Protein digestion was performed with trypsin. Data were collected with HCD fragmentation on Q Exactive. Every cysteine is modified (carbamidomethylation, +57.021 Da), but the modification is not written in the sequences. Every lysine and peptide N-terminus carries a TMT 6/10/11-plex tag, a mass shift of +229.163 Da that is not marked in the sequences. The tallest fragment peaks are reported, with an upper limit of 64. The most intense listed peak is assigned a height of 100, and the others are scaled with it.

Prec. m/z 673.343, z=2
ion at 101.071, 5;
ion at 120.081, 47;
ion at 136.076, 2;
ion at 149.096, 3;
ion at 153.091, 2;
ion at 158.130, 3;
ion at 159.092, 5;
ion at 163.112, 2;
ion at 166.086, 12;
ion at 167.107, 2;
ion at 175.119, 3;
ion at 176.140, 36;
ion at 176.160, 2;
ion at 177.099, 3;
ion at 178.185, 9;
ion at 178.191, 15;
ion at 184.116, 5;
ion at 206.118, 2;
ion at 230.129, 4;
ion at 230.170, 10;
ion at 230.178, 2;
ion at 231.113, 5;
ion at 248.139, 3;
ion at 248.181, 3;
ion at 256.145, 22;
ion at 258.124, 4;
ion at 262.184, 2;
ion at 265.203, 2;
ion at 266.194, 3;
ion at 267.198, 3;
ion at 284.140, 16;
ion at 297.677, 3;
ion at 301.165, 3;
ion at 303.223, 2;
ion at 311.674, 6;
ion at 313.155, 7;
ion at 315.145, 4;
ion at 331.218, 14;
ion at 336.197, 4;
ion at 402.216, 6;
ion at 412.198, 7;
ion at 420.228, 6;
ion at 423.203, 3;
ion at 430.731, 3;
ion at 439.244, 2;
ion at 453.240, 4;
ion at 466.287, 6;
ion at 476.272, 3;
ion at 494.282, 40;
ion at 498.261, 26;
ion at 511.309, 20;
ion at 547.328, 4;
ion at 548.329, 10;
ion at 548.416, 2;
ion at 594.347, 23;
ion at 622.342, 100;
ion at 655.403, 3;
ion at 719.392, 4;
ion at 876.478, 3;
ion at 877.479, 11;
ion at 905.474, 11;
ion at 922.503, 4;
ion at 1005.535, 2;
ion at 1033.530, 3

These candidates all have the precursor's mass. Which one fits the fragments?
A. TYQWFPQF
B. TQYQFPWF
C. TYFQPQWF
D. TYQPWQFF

D - TYQPWQFF. b and y ions that find a matching peak: 4 for A, 3 for B, 3 for C and 8 for D.

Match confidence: almost certain
Identified fragments:
622.342 → b_3
120.081 → imm(F)
494.282 → b_2
594.347 → a_3
256.145 → int. PW-CO
284.140 → int. PW
331.218 → b_1
166.086 → y_1
905.474 → b_5
877.479 → a_5
230.170 → cleaved tag
313.155 → y_2
412.198 → int. QPW
466.287 → a_2
101.071 → imm(Q)
159.092 → imm(W)
719.392 → b_4
315.145 → int. WQ
1033.530 → b_6
423.203 → y_3-H2O
476.272 → b_2-H2O
303.223 → a_1
1005.535 → a_6
136.076 → imm(Y)